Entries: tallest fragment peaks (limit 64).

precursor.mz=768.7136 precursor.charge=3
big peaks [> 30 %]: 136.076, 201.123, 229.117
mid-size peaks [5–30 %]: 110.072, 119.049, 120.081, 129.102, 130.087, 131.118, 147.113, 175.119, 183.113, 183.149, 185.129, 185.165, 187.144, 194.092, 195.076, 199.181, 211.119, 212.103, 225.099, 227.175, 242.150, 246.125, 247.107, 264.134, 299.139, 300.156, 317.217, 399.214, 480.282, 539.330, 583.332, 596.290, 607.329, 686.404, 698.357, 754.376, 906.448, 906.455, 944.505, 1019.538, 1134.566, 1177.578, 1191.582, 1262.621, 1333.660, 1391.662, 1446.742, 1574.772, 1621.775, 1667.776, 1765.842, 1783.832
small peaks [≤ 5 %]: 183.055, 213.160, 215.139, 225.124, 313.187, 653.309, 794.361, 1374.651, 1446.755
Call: DLASDGDALLAAGN(+0.98)LHADALSHR
Chance of being right: 98%
Runners-up: none close
Calculated monoisotopic mass: 2303.1142 Da; Precursor error: +2.1 ppm; Share of listed intensity explained: 38%; Backbone bonds with an ion: 13 of 22; Neutral mass: 2303.119 Da; Residues the ladder does not order: D1-L2, S4-L9, H16-A17, A19-L20, S21-H22
Peak annotations:
175.119 → y1
399.214 → y3
583.332 → y5
698.357 → y6
906.455 → y8
1019.538 → y9
1134.566 → y10
1191.582 → y11
596.290 → y11++
1262.621 → y12
1333.660 → y13
1446.742 → y14
229.117 → b2
300.156 → b3
201.123 → a2
313.187 → internal LAAG
110.072 → immonium H

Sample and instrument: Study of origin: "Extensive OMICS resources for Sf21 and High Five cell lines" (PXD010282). The study covers Spodoptera frugiperda and Trichoplusia ni. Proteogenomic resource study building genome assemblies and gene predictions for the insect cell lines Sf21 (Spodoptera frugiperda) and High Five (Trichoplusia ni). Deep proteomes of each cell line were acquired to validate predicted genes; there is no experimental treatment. Enzymatic digestion was performed using trypsin. Fragment m/z values are singly charged equivalents where a charge could be assigned, and as recorded otherwise.